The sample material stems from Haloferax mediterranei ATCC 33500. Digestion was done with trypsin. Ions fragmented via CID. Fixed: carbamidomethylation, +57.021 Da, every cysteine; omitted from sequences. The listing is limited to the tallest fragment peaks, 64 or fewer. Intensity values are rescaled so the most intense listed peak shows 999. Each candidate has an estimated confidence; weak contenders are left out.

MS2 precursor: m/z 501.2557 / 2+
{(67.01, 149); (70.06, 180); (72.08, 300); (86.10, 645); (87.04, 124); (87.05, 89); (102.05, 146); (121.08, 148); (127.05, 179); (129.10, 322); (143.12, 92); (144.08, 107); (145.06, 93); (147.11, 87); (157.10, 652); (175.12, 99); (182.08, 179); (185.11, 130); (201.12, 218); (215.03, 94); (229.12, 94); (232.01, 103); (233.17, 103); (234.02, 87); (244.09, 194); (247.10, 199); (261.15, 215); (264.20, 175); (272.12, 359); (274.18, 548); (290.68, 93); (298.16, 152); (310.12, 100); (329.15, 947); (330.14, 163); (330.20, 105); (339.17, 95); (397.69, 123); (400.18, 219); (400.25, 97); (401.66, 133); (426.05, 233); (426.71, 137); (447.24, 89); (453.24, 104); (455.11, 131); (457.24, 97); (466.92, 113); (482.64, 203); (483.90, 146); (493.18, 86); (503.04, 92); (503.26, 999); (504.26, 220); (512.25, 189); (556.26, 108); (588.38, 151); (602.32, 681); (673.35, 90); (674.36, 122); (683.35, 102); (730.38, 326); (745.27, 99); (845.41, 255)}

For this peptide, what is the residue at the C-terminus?
R, that is, arginine.

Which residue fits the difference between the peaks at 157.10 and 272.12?
Subtraction gives 115.02, which matches the residue mass of aspartate (D) (115.03).

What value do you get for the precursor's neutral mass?
That works out to 1000.497 Da: (m/z − 1.00728) × 2.

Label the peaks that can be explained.
y(1)+ at 175.12; y(2)+ at 274.18; y(5)+ at 503.26; y(6)+ at 602.32; y(7)+ at 673.35; y(8)+ at 730.38; y(9)+ at 845.41; b(1)+ at 157.10; b(2)+ at 272.12; b(3)+ at 329.15; b(4)+ at 400.18; b(6)+ at 556.26; a(1)+ at 129.10; internal DGA at 244.09; imm(V) at 72.08; imm(L/I) at 86.10

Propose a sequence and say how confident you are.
{"[Carbamyl]-LDGAVGGDVR": 0.90}

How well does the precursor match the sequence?
Calc. m/z 501.2542, error +3.1 ppm.